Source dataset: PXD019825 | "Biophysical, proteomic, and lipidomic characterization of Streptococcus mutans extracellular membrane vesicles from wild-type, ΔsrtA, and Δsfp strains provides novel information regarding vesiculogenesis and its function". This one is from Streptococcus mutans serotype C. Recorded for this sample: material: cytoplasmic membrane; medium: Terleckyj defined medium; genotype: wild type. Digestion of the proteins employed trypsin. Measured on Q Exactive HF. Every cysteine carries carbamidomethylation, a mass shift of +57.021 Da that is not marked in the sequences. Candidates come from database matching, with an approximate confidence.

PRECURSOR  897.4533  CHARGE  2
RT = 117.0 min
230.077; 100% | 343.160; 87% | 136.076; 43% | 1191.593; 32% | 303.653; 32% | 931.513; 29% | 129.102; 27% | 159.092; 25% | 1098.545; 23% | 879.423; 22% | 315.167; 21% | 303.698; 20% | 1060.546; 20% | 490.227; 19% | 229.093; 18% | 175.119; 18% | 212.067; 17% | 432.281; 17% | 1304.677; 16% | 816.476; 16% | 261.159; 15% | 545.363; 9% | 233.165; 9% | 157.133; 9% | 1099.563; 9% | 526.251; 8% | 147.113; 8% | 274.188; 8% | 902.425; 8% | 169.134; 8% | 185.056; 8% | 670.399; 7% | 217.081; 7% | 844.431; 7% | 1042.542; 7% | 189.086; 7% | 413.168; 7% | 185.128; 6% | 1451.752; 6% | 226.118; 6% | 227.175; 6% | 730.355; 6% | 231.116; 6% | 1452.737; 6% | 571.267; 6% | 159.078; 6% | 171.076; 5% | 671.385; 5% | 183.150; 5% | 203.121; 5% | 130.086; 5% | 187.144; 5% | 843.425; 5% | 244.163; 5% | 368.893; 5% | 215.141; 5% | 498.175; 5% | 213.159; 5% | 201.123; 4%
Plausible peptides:
  DNIFIMEN[Deamidated]GDVLALTK - 99%
Mass error: +0.2 ppm; Matched intensity: 57%; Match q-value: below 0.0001; Source protein: Ribonuclease J (rnj, A0AAX1K145); Position in protein: 413-428; Organism: Streptococcus mutans; Stretches of unproven order: D1-N2, G9-V11, A13-T15
Peak annotations:
ion	m/z
y1-H2O	129.102
y1-NH3	130.086
y1	147.113
internal-LA-CO	157.133
internal-LA	185.128
internal-LT-CO	187.144
b2-H2O	212.067
internal-VL	213.159
internal-LT	215.141
b2	230.077
internal-IF-CO	233.165
internal-IF	261.159
a3	315.167
b3	343.160
y4	432.281
b4	490.227
y5	545.363
y8	816.476
y9	931.513
y10-H2O	1042.542
y10	1060.546
y11	1191.593
y12	1304.677
y13	1451.752